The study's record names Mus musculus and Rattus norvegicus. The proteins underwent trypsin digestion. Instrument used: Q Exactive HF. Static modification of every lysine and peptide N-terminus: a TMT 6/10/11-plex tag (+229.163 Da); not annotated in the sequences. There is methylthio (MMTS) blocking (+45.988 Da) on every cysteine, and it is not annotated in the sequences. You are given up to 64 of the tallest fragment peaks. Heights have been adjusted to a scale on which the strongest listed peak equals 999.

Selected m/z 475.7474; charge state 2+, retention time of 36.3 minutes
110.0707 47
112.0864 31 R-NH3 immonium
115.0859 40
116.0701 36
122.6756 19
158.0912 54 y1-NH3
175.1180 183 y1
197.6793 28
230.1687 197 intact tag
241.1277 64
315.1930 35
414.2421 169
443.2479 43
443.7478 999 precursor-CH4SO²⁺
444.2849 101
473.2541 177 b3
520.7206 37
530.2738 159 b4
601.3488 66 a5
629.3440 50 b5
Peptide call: GADGVM[Oxidation]R
P(correct): 0.98
Modifications: oxidation on M6
Calculated mass: 949.4854 Da
Explained intensity: 76%
Cleavages seen: 4 of 6
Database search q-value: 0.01
Observed mass: 949.480 Da